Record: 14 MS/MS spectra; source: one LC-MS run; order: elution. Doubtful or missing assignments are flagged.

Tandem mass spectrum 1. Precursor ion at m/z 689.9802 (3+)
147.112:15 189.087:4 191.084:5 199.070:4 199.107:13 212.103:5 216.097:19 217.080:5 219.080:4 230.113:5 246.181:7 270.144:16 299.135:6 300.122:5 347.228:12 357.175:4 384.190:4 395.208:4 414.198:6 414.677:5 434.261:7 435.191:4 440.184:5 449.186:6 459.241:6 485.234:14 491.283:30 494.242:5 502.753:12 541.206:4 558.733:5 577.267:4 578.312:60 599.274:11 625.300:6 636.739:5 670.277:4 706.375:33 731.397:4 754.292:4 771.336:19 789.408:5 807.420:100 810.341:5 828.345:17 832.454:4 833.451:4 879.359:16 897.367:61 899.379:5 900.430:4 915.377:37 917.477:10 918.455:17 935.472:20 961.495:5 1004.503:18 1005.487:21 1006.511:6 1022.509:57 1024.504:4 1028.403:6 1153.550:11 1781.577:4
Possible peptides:
1. TPASGANGDGSMSQTQSGSTVK	0.98
Precursor mass error: +0.6 ppm
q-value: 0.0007
Protein: Protease 1 (P15636)
Termini: one end was not made by the enzyme
Explained peaks: 807.420 is y8; 897.367 is b11-H2O; 578.312 is y6; 1022.509 is y10; 915.377 is b11; 706.375 is y7; 491.283 is y5; 1005.487 is y10-NH3; 935.472 is y9; 216.097 is int(SQ); 1004.503 is y10-H2O; 828.345 is b10; 918.455 is y9-NH3; 270.144 is b3; 147.112 is y1; 485.234 is b6; 199.107 is b2; 347.228 is y3; 502.753 is y10-H2O²⁺; 1153.550 is y11; 599.274 is b7; 917.477 is y9-H2O; 434.261 is y4; 246.181 is y2; 1028.403 is b12-H2O; 414.198 is b5; 459.241 is y9-H2O²⁺; 230.113 is int(QT); 810.341 is b10-H2O; 212.103 is int(QT-H2O); 191.084 is int(SM-CO); 789.408 is y8-H2O; 357.175 is b4; 219.080 is int(SM); 754.292 is b9-NH3; 395.208 is y8-H2O²⁺; 384.190 is int(PASGA); 189.087 is int(ST)

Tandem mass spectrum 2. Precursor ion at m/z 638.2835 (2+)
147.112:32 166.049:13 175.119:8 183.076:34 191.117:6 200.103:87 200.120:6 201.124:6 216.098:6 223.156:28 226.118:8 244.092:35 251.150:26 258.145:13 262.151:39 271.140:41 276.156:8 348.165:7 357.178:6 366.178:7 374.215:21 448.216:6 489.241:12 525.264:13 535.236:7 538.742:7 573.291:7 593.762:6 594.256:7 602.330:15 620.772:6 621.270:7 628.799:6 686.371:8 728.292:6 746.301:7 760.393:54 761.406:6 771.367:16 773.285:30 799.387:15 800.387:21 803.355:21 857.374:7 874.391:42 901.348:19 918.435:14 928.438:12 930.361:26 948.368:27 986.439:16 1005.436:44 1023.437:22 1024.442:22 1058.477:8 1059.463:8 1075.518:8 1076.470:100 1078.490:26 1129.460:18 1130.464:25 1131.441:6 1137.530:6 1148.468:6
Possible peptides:
1. AQAMAYDQIDK with a sodium ion in place of a proton (+21.982 Da) (unlocalised)	0.90
Protein: Elongation factor Tu (tuf, Q6MJ00)
Explained peaks: 1076.470 is y9; 200.103 is b2; 1005.436 is y8; 874.391 is y7; 271.140 is b3; 183.076 is b2-NH3; 147.112 is y1; 773.285 is b7; 1130.464 is b10 iso1; 803.355 is y6; 901.348 is b8; 1129.460 is b10; 538.742 is y9²⁺; 594.256 is y10-NH3²⁺; 593.762 is y10-H2O²⁺; 357.178 is int(QID)

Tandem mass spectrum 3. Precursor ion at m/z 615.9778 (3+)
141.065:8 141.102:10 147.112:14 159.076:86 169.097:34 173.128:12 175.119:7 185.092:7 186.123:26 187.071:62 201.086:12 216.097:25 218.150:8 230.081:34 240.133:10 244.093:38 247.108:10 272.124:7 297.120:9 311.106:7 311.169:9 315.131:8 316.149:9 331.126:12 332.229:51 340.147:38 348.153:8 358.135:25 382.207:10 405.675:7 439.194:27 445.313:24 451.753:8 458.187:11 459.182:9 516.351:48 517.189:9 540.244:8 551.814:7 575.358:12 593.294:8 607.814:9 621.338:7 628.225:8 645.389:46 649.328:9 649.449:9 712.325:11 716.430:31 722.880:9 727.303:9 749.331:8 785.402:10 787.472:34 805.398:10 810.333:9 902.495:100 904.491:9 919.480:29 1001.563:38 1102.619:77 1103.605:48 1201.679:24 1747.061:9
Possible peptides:
1. DATNDQVTVDAAEAIK[Carbamidomethyl]K	0.85
2. DATNDQVTVDAAEAIKK[Carbamidomethyl]	0.05
Precursor mass error: -0.0 ppm
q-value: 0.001
Explained peaks (top candidate): 902.495 is y8; 159.076 is a2; 1102.619 is y10; 187.071 is b2; 332.229 is y2; 516.351 is y4; 645.389 is y5; 244.093 is int(DQ); 1001.563 is y9; 787.472 is y7; 716.430 is y6; 358.135 is int(NDQ); 216.097 is int(TN); 1201.679 is y11; 445.313 is y3; 147.112 is y1; 201.086 is int(AE); 331.126 is int(TND); 459.182 is int(TNDQ); 316.149 is int(TVD); 517.189 is b5; 722.880 is y13²⁺; 451.753 is y8²⁺; 628.225 is b6-NH3; 272.124 is int(AAE); 551.814 is y10²⁺

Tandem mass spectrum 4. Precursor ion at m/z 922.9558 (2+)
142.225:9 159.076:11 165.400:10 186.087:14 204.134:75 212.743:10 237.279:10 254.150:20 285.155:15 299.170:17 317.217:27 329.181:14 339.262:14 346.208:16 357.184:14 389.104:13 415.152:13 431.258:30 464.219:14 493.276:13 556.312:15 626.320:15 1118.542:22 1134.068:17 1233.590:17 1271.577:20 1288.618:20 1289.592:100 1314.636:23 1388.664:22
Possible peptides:
1. ASIGQVGNTDN[Deamidated]ENINLGK	0.40
2. ASIGQVGNTDNEN[Deamidated]INLGK	0.25
3. ASIGQVGN[Deamidated]TDNENINLGK	0.10
4. ASIGQVGNTDNENIN[Deamidated]LGK	0.05
5. none of these	0.20
Protein: Large ribosomal subunit protein uL2 (rplB, Q6MJ17)
Explained peaks (top candidate): 1289.592 is y12; 204.134 is y2; 431.258 is y4; 317.217 is y3; 1118.542 is y10; 1388.664 is y13; 254.150 is b3-H2O; 1271.577 is y12-H2O; 299.170 is int(IGQ); 285.155 is int(GQV); 556.312 is b6; 186.087 is int(GQ); 329.181 is b4; 159.076 is b2

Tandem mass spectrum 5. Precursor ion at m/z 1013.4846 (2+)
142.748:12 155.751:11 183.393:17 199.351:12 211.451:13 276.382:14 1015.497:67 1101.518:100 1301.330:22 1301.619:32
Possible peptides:
1. IVYSTC[Carbamidomethyl]SISPAENDDVVR via the M+1 peak	0.60
2. none of these	0.40
Explained peaks: 1101.518 is y10; 1301.619 is y12

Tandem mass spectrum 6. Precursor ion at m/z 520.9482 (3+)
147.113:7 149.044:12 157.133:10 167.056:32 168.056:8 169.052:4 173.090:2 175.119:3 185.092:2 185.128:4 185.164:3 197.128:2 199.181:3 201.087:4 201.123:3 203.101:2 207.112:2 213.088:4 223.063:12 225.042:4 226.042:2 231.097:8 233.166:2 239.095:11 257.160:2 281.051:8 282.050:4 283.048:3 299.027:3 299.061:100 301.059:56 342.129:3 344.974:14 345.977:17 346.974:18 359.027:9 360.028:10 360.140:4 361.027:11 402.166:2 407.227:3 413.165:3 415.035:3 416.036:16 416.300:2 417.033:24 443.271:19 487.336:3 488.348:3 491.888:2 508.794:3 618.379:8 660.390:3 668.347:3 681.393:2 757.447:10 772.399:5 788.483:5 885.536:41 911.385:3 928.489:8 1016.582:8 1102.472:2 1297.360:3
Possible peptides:
1. IAETEMPGLMALRK via the M+1 peak	0.99
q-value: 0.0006
Protein: Adenosylhomocysteinase (ahcY, Q6MNC0)
Explained peaks: 885.536 is y8; 443.271 is y8²⁺; 157.133 is a2; 618.379 is y5; 1016.582 is y9; 147.113 is y1; 788.483 is y7; 185.128 is b2; 487.336 is y4; 508.794 is y9²⁺; 416.300 is y3

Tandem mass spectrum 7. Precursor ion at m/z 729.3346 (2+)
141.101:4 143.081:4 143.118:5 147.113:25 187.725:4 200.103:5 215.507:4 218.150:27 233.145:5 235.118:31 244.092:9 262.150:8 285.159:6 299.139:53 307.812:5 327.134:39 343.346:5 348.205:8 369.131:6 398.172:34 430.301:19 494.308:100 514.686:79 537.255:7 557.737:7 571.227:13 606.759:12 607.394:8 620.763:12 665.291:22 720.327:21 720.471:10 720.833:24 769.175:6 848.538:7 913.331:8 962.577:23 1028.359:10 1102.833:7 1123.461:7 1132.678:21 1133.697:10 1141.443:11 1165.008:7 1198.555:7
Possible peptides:
1. AAGADFVGADDLVAK with a calcium ion in place of two protons (+37.947 Da); the site is not settled	0.90
Protein: Large ribosomal subunit protein uL1 (rplA, Q6MJ04)
Explained peaks: 218.150 is y2; 147.113 is y1; 720.833 is prec-H2O²⁺ iso1; 720.327 is prec-H2O²⁺; 430.301 is y4; 1141.443 is b12; 1028.359 is b11; 244.092 is int(GAD); 913.331 is b10; 200.103 is b3; 143.081 is b2

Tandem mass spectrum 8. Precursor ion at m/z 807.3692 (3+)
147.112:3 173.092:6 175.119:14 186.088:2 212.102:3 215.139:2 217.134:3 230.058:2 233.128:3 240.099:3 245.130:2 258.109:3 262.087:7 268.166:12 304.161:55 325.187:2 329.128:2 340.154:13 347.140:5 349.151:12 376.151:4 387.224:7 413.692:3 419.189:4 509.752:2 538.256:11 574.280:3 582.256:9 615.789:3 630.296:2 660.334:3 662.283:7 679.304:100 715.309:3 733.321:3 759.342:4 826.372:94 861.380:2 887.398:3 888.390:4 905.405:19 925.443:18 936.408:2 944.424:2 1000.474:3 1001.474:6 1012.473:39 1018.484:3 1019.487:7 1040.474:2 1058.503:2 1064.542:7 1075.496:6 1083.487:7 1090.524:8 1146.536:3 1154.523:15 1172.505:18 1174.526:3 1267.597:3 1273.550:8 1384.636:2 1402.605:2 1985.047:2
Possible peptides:
1. ATITNM[Oxidation]GAELGATC[Carbamidomethyl]SVFPYDER via the M+1 peak	0.99
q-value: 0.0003
Explained peaks: 679.304 is y5; 826.372 is y6; 304.161 is y2; 1012.473 is y8; 905.405 is b9; 925.443 is y7; 1172.505 is y9; 175.119 is y1; 340.154 is y5²⁺; 268.166 is b3-H2O; 582.256 is y4; 1273.550 is y10; 662.283 is y5-NH3; 387.224 is b4; 1019.487 is b10 iso1; 262.087 is int(NM[Oxidation]); 1075.496 is b11; 173.092 is b2; 1001.474 is b10-NH3; 347.140 is int(C[Carbamidomethyl]SV); 419.189 is y3; 376.151 is int(PYD); 888.390 is b9-NH3; 759.342 is b8-NH3; 887.398 is b9-H2O; 1146.536 is b12; 258.109 is int(GAE); 1018.484 is b10; 1174.526 is y21²⁺; 240.099 is int(GAE-H2O); 413.692 is y6²⁺; 217.134 is int(FP-CO); 1000.474 is b10-H2O; 630.296 is b6-H2O; 329.128 is int(C[Carbamidomethyl]SV-H2O); 245.130 is int(FP); 215.139 is int(TI)

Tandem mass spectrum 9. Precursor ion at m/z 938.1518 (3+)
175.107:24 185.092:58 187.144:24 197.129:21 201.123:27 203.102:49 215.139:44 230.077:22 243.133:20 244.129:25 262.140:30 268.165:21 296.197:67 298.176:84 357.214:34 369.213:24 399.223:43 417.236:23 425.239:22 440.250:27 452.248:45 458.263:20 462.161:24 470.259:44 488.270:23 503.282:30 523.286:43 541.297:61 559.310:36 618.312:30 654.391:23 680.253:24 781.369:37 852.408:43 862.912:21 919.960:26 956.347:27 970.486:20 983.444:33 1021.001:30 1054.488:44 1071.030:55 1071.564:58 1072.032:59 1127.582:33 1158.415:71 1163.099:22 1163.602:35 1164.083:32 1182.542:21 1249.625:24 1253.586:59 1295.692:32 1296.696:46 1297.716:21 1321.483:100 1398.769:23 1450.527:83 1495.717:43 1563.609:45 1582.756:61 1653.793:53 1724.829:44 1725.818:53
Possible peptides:
1. TTLTAAITTTLAASGK[Carbamidomethyl]AQAMAYDQIDK	0.75
2. none of these	0.25
Explained peaks: 298.176 is b3-H2O; 1582.756 is y14; 541.297 is b6-H2O; 1253.586 is y11; 185.092 is b2-H2O; 1071.030 is y20²⁺; 1725.818 is y16 iso1; 1653.793 is y15; 203.102 is b2; 1296.696 is y25-H2O²⁺; 1724.829 is y16; 1054.488 is y9; 215.139 is int(TL); 470.259 is b5-H2O; 1495.717 is y13; 852.408 is y7; 399.223 is b4-H2O; 781.369 is y6; 559.310 is b6; 1163.602 is y22²⁺ iso1; 357.214 is y3-H2O; 1127.582 is y21²⁺; 983.444 is y8; 262.140 is y2; 503.282 is y4; 618.312 is y5; 244.129 is y2-H2O; 175.107 is a2; 187.144 is int(TL-CO); 654.391 is b7-H2O; 417.236 is b4; 488.270 is b5; 1163.099 is y22²⁺; 197.129 is int(TL-H2O); 862.912 is y16²⁺; 1182.542 is y10

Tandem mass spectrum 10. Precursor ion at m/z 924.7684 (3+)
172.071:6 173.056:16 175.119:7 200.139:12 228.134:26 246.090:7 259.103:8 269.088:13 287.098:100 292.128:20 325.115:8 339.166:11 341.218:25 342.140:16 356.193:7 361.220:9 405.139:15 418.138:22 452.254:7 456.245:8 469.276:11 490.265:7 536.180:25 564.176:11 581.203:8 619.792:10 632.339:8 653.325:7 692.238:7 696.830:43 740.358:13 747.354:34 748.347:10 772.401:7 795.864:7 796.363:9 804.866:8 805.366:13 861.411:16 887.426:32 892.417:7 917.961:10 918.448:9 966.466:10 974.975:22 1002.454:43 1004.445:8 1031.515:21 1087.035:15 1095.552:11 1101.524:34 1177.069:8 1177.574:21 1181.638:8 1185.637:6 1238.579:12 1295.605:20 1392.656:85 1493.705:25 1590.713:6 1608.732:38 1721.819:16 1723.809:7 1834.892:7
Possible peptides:
1. DGNMYQINLIDTPGHVDFSYEVSR via the M+2 peak	0.99
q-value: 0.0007
Protein: Elongation factor 4 (lepA, P60930)
Explained peaks: 287.098 is b3; 1392.656 is y12; 696.830 is y12²⁺; 1002.454 is y8; 1608.732 is y14; 1101.524 is y9; 747.354 is y13²⁺; 887.426 is y7; 228.134 is int(IN); 1493.705 is y13; 341.218 is int(INL); 418.138 is b4; 974.975 is y17²⁺; 1177.574 is y20²⁺ iso1; 1031.515 is y18²⁺; 292.128 is int(YQ); 1295.605 is y11; 861.411 is y15²⁺; 1721.819 is y15; 173.056 is b2; 1087.035 is y19-NH3²⁺; 740.358 is y6; 805.366 is y14²⁺ iso1; 269.088 is b3-H2O; 200.139 is int(IN-CO); 1238.579 is y10; 1095.552 is y19²⁺; 564.176 is b5-NH3; 469.276 is int(QINL); 966.466 is y17-NH3²⁺; 917.961 is y16²⁺; 619.792 is y10²⁺; 796.363 is y14-NH3²⁺; 361.220 is y3; 1177.069 is y20²⁺; 804.866 is y14²⁺; 581.203 is b5; 259.103 is a3; 456.245 is int(NLID); 653.325 is y5; 692.238 is b6-NH3; 175.119 is y1; 246.090 is int(NM); 356.193 is int(QIN); 795.864 is y14-H2O²⁺; 1834.892 is y16; 490.265 is y4; 1590.713 is y14-H2O; 172.071 is int(GN)

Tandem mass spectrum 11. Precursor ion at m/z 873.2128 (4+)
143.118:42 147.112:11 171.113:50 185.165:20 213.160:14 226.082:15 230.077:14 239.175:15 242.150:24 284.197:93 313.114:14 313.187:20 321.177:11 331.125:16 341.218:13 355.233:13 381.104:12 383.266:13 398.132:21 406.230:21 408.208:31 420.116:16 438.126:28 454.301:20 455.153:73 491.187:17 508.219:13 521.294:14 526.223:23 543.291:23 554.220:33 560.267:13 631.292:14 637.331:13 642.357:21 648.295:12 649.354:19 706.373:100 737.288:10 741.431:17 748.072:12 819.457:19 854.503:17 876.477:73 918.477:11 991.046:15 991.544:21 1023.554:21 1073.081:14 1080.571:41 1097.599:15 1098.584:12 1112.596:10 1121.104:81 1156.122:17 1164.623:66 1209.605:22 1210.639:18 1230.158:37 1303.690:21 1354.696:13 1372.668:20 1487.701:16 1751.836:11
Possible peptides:
1. GILVAVDNTFMSPYFQRPLELGADIVVHSATK via the M+1 peak	0.85
2. GIIVAVDNTFMSPYFQRPLELGADIVVHSATK via the M+1 peak	0.15
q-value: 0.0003
Explained peaks (top candidate): 284.197 is b3; 1121.104 is y20²⁺; 1164.623 is y21²⁺; 171.113 is b2; 143.118 is a2; 1080.571 is y11-NH3; 1230.158 is y22²⁺; 242.150 is int(LGA); 543.291 is y5; 991.544 is y18²⁺ iso1; 1303.690 is y23²⁺; 642.357 is y6; 406.230 is y4; 1023.554 is y10-NH3; 454.301 is b5; 185.165 is int(LV-CO); 1156.122 is y21-NH3²⁺; 854.503 is y8; 741.431 is y7; 331.125 is int(DNT); 1097.599 is y11; 991.046 is y18²⁺; 213.160 is int(LV); 230.077 is int(DN); 313.114 is int(DNT-H2O); 383.266 is b4; 147.112 is y1; 1112.596 is y20-NH3²⁺

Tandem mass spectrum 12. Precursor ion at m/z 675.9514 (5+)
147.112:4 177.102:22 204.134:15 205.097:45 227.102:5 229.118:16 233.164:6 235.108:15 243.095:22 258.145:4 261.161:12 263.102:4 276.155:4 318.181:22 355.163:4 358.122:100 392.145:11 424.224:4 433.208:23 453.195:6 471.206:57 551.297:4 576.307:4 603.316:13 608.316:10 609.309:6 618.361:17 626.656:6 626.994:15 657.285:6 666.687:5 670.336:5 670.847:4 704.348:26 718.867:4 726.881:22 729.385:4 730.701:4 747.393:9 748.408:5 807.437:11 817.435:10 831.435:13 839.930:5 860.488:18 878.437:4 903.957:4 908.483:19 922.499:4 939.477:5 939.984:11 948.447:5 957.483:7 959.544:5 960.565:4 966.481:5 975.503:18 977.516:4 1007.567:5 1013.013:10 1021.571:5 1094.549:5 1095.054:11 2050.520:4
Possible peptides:
1. GFREILDGKHDALPEQAFYLVGTIEDAIEK via the M+1 peak	0.99
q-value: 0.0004
Protein: ATP synthase subunit beta (atpD, Q6MGM7)
Explained peaks: 205.097 is b2; 704.348 is y6; 177.102 is a2; 726.881 is b13²⁺; 975.503 is y9; 626.994 is b17³⁺ iso1; 603.316 is b5; 831.435 is b7; 1095.054 is b19²⁺ iso1; 939.984 is b17²⁺ iso1; 817.435 is y7; 1013.013 is b18²⁺; 957.483 is y9-H2O; 626.656 is b17³⁺; 939.477 is b17²⁺; 839.930 is b15²⁺; 1094.549 is b19²⁺; 670.336 is b12²⁺; 258.145 is y2-H2O; 355.163 is int(PEQ); 424.224 is int(FYL); 147.112 is y1; 903.957 is b16²⁺; 276.155 is y2

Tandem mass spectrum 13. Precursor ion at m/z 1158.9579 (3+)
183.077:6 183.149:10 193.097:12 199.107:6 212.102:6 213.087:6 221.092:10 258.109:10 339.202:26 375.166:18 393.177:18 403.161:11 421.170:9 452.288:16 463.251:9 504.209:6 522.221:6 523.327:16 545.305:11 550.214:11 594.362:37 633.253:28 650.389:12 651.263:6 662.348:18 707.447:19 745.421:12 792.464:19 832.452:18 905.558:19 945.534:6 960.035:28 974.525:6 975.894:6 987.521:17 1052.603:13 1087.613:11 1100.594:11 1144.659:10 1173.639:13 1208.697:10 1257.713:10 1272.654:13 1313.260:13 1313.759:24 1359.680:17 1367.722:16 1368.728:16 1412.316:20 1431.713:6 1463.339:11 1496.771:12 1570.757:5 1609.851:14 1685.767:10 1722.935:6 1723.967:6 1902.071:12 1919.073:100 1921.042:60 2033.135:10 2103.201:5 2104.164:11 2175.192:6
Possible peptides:
1. EAGYETPTPIQLAAIPVILEGHDLLGIAQTGTGK via the M+1 peak	0.99
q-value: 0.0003
Protein: DEAD-box ATP-dependent RNA helicase RhpA (B9G79_17150, A0A1Z3NCK8)
Explained peaks: 1919.073 is y19; 594.362 is int(PIQLAA); 633.253 is b6-H2O; 960.035 is y19²⁺; 339.202 is int(PIQ); 1313.759 is y26²⁺ iso1; 1412.316 is y28²⁺; 662.348 is y7; 832.452 is y9; 393.177 is a4; 1368.728 is y14 iso1; 452.288 is int(PIQL); 523.327 is int(PIQLA); 1367.722 is y14; 1609.851 is y16; 1173.639 is y12; 1313.260 is y26²⁺; 1496.771 is y15; 650.389 is int(PTPIQL); 403.161 is b4-H2O; 1087.613 is y22²⁺; 550.214 is b5; 258.109 is b3; 421.170 is b4; 463.251 is y5; 1722.935 is y17; 945.534 is y10; 522.221 is a5; 183.077 is b2-H2O; 651.263 is b6; 2103.201 is y21

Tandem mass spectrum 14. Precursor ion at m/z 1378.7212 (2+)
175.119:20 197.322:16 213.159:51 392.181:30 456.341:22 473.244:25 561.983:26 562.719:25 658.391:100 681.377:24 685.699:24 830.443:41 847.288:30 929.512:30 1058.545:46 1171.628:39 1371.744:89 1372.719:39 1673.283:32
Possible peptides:
1. IVIYDFGGGTFDVSILEVGDGVVEVR via the M+1 peak	0.90
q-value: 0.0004
Protein: Chaperone protein DnaK (dnaK, Q6MNF8)
Explained peaks: 658.391 is y6; 1371.744 is y13; 213.159 is b2; 1058.545 is y10; 1171.628 is y11; 392.181 is int(IYD); 175.119 is y1

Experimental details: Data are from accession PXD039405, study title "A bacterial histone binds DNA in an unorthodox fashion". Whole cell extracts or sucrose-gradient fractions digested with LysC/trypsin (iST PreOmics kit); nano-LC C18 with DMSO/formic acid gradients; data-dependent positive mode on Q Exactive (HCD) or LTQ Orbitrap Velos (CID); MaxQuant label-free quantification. Proteins were subjected to digestion with trypsin. The spectra were recorded with HCD fragmentation.